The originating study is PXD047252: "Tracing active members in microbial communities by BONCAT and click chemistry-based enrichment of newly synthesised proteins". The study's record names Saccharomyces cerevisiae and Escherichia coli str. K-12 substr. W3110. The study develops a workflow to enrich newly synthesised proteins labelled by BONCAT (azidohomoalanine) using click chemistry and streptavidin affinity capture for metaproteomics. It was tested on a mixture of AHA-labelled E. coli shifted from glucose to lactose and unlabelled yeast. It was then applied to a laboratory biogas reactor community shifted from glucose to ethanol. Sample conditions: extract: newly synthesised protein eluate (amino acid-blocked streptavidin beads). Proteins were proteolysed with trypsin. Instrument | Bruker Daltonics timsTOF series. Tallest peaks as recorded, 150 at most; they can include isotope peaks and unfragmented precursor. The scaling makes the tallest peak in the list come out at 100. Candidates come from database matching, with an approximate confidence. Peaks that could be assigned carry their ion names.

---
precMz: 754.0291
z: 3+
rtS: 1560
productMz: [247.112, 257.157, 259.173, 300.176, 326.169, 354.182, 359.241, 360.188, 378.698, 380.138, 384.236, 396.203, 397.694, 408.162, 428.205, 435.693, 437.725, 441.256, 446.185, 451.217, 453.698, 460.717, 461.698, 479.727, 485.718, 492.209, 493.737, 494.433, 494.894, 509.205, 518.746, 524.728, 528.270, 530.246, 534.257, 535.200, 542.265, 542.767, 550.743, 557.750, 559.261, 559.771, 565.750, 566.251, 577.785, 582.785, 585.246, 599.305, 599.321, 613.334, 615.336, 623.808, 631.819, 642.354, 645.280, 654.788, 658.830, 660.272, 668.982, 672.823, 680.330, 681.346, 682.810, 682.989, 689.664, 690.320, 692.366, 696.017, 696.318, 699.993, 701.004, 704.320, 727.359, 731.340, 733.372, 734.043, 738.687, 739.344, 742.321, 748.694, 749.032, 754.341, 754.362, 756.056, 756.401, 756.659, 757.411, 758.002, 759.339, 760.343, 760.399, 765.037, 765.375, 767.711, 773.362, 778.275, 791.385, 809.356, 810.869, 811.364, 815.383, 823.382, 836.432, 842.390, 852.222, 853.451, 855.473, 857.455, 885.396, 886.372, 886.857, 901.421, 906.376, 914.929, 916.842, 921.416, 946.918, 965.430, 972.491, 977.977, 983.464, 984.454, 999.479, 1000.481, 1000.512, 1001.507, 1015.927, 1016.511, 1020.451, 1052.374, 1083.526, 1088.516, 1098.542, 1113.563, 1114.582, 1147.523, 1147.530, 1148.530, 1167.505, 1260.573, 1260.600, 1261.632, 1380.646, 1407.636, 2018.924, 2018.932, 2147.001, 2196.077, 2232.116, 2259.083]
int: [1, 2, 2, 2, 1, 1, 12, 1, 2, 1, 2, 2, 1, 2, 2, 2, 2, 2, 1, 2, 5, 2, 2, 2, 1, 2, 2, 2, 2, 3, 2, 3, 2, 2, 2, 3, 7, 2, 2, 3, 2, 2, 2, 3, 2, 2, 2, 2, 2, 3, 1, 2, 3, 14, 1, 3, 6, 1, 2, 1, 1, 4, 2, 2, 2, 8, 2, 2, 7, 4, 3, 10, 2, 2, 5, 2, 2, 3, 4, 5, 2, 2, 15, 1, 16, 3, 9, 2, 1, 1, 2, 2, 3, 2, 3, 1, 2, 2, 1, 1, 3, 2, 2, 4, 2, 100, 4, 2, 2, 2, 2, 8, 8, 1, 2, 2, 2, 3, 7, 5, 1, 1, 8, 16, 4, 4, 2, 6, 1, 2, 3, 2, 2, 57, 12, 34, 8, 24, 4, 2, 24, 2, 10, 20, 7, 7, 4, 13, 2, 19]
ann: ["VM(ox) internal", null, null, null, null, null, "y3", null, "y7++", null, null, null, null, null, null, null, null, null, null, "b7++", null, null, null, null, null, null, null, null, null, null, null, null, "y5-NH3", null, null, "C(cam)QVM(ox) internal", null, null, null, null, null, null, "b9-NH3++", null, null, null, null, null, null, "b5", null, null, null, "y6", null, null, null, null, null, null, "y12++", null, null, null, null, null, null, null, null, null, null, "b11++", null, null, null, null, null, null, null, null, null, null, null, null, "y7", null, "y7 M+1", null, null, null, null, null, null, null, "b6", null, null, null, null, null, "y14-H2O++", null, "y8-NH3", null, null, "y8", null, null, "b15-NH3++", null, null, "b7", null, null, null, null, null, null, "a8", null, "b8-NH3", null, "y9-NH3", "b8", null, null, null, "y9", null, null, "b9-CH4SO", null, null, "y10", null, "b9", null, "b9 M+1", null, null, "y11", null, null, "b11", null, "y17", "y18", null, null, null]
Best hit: LQKNEC(cam)QVM(ox)PYPNPADIAR
Certainty: secure
Alternative assignments: none found
PTMs: carbamidomethylation on C6 and oxidation on M9
Calculated mass: 2259.0776 Da
Intensity explained: 54%
Cleavages seen: 12 of 18